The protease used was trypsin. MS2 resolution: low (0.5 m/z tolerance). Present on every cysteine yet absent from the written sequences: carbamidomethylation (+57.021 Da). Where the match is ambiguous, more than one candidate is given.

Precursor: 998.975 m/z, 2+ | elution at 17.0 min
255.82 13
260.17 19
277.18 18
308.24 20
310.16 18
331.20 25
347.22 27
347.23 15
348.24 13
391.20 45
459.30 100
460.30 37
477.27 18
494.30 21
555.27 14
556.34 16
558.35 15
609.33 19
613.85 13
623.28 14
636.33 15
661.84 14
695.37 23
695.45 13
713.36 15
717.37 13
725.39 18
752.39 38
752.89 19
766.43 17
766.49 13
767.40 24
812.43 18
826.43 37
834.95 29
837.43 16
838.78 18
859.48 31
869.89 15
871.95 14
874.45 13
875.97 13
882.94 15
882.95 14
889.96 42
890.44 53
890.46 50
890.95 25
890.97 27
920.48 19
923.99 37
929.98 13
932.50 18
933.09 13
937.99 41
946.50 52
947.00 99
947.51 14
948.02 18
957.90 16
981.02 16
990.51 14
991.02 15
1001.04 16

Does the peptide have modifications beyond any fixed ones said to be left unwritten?
Nope.

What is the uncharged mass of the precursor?
Result 1995.935 Da; calc: (m/z − 1.00728) × 2.

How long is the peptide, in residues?
Residue count: 18.

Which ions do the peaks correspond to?
m/z 347.22: y3 +QIS
m/z 494.30: y4 +F
m/z 609.33: y5 +D
m/z 260.17: b3 +AST
m/z 331.20: b4 +A
m/z 459.30: b5 +K
m/z 556.34: b6 +P
m/z 766.43: b8 +PI
m/z 752.39: b14++
m/z 889.96: b16++ +FQ
m/z 946.50: b17++ +I
m/z 477.27: y4-NH3
m/z 636.33: b7-NH3
m/z 460.30: b5 isotope

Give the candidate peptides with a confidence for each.
ASTAKPPISEQDYDFQIS [0.99]

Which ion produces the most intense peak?
Ion: b5. m/z: 459.30. Corresponds to the first 5 residues (ASTAK), charge 1+.

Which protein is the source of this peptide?
Probable dolichyl-phosphate-mannose--protein mannosyltransferase 7 (PMT7, Q06644), residues 381 to 398.